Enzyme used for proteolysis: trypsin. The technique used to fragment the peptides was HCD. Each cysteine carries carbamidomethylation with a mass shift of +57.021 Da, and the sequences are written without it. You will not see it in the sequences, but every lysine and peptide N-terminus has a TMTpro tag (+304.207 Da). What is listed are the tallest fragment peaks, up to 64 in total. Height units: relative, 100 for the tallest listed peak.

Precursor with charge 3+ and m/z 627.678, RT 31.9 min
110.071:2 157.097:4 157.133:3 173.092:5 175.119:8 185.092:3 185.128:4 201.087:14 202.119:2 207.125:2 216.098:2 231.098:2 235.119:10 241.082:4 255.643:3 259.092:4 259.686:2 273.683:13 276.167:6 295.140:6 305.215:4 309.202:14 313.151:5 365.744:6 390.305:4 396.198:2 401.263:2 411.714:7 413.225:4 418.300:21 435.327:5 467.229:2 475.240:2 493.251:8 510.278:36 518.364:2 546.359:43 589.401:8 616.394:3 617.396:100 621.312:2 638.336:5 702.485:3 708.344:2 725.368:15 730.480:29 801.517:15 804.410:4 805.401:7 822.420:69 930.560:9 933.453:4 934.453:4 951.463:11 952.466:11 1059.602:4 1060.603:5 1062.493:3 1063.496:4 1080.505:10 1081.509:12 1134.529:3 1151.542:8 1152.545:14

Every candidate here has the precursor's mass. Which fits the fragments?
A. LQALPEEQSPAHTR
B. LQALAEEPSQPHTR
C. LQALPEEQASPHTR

Candidate B.

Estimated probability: 99%
Marked peaks:
- b3, 617.396
- y7, 822.420
- b2, 546.359
- y4, 510.278
- b4, 730.480
- b1, 418.300
- y6, 725.368
- b5, 801.517
- int(AE), 201.087
- y9 13C, 1081.509
- y8 13C, 952.466
- y8, 951.463
- int(PH), 235.119
- y9, 1080.505
- b6, 930.560
- y4-NH3, 493.251
- a3, 589.401
- y1, 175.119
- y10, 1151.542
- y7^2, 411.714
- y7-NH3, 805.401
- y2, 276.167
- int(PSQ-H2O), 295.140
- int(AE-CO), 173.092
- b7 13C, 1060.603
- y5, 638.336
- int(PSQ), 313.151
- b7, 1059.602
- int(EE-H2O), 241.082
- int(AL), 185.128
- int(EE), 259.092
- y3, 413.225
- y7-H2O, 804.410
- a1, 390.305
- y8-H2O, 933.453
- int(PS-CO), 157.097
- cleaved tag, 305.215
- a4, 702.485
- int(AL-CO), 157.133
- int(PS), 185.092
- y4^2, 255.643
- y9-H2O, 1062.493
- y10-NH3, 1134.529
- y6-NH3, 708.344
- y3-NH3, 396.198
- int(EE-CO), 231.098
- y5-NH3, 621.312
- int(SQ), 216.098
- y8-H2O^2, 467.229
- a2, 518.364
- int(PH-CO), 207.125
- imm. H, 110.071